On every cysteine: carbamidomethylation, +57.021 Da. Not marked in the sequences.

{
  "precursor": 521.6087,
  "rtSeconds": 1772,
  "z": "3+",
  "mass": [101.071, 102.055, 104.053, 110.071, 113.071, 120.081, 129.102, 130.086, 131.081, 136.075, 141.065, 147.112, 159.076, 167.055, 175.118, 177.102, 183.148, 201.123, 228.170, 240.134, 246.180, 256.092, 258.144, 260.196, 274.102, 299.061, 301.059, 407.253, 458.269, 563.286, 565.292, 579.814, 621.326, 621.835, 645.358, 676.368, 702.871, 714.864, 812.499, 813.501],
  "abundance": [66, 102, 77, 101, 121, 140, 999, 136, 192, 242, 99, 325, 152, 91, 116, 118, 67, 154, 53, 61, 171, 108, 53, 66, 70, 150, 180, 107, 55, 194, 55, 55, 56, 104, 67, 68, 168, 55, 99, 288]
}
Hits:
1. GTDLEKDKIGMEVK - 0.90
Modifications: none
Formula: C66H115N17O24S
Error: +1.3 ppm
Intensity explained: 54%
Cleavages seen: 6 of 13
Protein match: Testis-expressed basic protein 1 (TSBP1, Q5SRN2)
Protein positions: 280-293
Taxon: Homo sapiens
Annotation:
| m/z | ion |
|---|---|
| 102.055 | immonium E |
| 104.053 | immonium M |
| 129.102 | y1-H2O |
| 130.086 | y1-NH3 |
| 131.081 | a2 |
| 141.065 | b2-H2O |
| 147.112 | y1 |
| 159.076 | b2 |
| 228.170 | y2-H2O |
| 246.180 | y2 |
| 256.092 | b3-H2O |
| 274.102 | b3 |
| 563.286 | y5 |
| 579.814 | y10-H2O^2 |
| 645.358 | y11^2 |
| 676.368 | y6 |
| 702.871 | y12^2 |

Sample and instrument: The analysed material came from Homo sapiens. Sample conditions: material: ejaculated spermatozoa. The proteins were cleaved with trypsin. The fragments were produced by HCD.